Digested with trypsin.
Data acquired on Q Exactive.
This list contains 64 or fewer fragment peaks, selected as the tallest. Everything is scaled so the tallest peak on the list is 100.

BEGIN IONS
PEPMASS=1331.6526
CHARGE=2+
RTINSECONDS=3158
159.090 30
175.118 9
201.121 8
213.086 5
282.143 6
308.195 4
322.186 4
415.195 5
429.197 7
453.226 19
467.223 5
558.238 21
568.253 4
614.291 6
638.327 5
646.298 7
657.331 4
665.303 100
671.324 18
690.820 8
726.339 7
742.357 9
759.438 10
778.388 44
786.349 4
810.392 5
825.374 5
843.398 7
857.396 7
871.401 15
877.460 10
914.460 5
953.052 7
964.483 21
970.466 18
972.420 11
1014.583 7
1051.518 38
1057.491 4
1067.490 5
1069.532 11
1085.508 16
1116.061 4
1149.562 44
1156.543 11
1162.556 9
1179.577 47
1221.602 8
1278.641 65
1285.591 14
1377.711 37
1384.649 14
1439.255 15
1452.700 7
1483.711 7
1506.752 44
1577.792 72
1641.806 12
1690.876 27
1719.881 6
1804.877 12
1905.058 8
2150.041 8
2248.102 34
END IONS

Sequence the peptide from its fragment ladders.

Precursor (2+) at m/z 1331.6526: neutral mass 2661.291 Da.

The y ladder begins at 19.018 (water plus a proton) and is read from the C-terminus:
y1 175.118: +156.100 = R
y2 322.186: +147.068 = F
y3 453.226: +131.040 = M
y4 568.253: +115.027 = D
y5 665.303: +97.050 = P
y6 778.388: +113.085 = L/I
y7 877.460: +99.072 = V
y8 964.483: +87.023 = S
y9 1051.518: +87.035 = S
y10 1179.577: +128.059 = Q
y11 1278.641: +99.064 = V
y12 1377.711: +99.070 = V
y13 1506.752: +129.041 = E
y14 1577.792: +71.040 = A
y15 1690.876: +113.084 = L/I
y(n) 2248.102: +557.226 = an unread stretch
Subtract the last y ion from the whole peptide (MH+): 414.20 = an unread stretch

b ions, from the N-terminus, starting at a proton (1.007):
b(n) 415.195: +414.188 = an unread stretch
b(n) 972.420: +557.225 = an unread stretch
b(n) 1085.508: +113.088 = L/I
b(n) 1156.543: +71.035 = A
b(n) 1285.591: +129.048 = E
b(n) 1384.649: +99.058 = V
b(n) 1483.711: +99.062 = V

What the steps support is [414.188][557.225]LAEVVQSSVLPDMFR; they leave the rest open. I and L are not distinguished.

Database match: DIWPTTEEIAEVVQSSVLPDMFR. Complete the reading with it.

The gap of 414.188 is DIW, calculated 414.190.
The gap of 557.225 is PTTEE, calculated 557.233.
Its calculated mass is 2661.300 Da, and the precursor gives 2661.291.

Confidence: 99%
Peak labels: [(175.118, "y1"), (322.186, "y2"), (453.226, "y3"), (568.253, "y4"), (665.303, "y5"), (778.388, "y6"), (877.460, "y7"), (964.483, "y8"), (1051.518, "y9"), (1179.577, "y10"), (1278.641, "y11"), (1377.711, "y12"), (1506.752, "y13"), (1577.792, "y14"), (1690.876, "y15"), (2248.102, "y20"), (415.195, "b3"), (972.420, "b8"), (1085.508, "b9"), (1156.543, "b10"), (1285.591, "b11"), (1384.649, "b12"), (1483.711, "b13"), (1162.556, "y10-NH3"), (825.374, "b7-H2O"), (1067.490, "b9-H2O"), (201.121, "a2"), (213.086, "internal PD"), (429.197, "internal PTTE"), (558.238, "internal PTTEE"), (671.324, "internal PTTEEI"), (159.090, "imm W")]